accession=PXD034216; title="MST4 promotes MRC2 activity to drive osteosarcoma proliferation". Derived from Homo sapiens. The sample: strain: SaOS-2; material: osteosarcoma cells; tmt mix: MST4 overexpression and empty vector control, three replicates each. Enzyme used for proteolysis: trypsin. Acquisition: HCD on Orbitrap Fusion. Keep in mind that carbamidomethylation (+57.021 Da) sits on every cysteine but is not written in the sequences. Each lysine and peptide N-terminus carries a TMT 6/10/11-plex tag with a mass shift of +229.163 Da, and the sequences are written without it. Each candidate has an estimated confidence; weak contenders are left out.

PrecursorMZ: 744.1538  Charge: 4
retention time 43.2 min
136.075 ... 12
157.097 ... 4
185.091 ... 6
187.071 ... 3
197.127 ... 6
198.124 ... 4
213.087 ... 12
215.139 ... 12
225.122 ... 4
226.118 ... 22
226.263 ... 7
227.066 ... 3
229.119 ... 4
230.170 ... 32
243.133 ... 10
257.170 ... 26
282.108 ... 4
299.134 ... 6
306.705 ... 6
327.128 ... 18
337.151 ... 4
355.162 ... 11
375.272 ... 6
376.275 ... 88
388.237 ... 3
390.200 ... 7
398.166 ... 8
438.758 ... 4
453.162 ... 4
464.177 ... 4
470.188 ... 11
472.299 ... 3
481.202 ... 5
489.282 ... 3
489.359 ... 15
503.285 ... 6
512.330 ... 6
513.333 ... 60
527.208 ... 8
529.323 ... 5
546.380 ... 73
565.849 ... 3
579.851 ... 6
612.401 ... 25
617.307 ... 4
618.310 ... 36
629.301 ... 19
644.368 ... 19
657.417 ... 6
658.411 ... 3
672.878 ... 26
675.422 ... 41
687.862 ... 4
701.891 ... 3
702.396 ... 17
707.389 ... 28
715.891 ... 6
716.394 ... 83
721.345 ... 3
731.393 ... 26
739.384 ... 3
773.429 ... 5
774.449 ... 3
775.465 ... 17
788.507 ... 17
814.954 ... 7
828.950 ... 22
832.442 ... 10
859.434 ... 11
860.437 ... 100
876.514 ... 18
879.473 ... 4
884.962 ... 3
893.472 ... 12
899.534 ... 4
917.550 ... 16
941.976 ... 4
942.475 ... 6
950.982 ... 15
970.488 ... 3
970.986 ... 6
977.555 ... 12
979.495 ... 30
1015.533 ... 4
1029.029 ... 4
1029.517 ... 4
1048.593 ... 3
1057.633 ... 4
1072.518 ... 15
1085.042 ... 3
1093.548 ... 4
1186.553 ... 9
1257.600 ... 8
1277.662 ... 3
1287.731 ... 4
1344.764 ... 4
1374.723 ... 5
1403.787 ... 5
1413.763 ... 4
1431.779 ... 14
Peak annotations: y1 +K = 376.275; y2 +L = 489.359; y3 +G = 546.380; y4 +E = 675.422; y5 +L = 788.507; y6 +E = 917.550; b4++ = 472.299; b5 +N = 1057.633; b5++ = 529.323; b6++ +T = 579.851; b7 +E = 1287.731; b7++ = 644.368; b8++ +G = 672.878; b9 +S = 1431.779; b9++ = 716.394; b11++ +PQ = 828.950; b12++ +E = 893.472; b13++ +D = 950.982; b14++ +G = 979.495; b15++ +V = 1029.029; b16++ +E = 1093.548; y4-H2O = 657.417; y6-H2O = 899.534; b9-H2O = 1413.763; b9-H2O++ = 707.389; b12-NH3++ = 884.962; b13-H2O++ = 941.976; b13-NH3++ = 942.475; b14-H2O++ = 970.488; b14-NH3++ = 970.986; b16-NH3++ = 1085.042; a9 = 1403.787; internal GV = 157.097; internal SP = 185.091; internal EG = 187.071; internal PQ-CO = 198.124; internal EL-CO = 215.139; internal EL-H2O = 225.122; internal PQ = 226.118; internal VE = 229.119; internal EL = 243.133; internal PQE-H2O = 337.151; internal PQE = 355.162; internal PQED = 470.188; internal PQEDG = 527.208; cleaved tag = 230.170
Shortlist:
1. IKNENTEGSPQEDGVELEGLK, confident
Modifications: only the fixed ones | Molecular formula: C119[13C]12H216N29[15N]3O45 | Calculated mass: 2972.5911 Da | Precursor error: -1.7 ppm | Explained intensity: 54% | Bonds covered: 16 of 20 | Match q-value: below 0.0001 | Protein: DNA topoisomerase 2-alpha (TOP2A, P11388) | Species: Homo sapiens | Stretches of unproven order: I1-E4, P10-Q11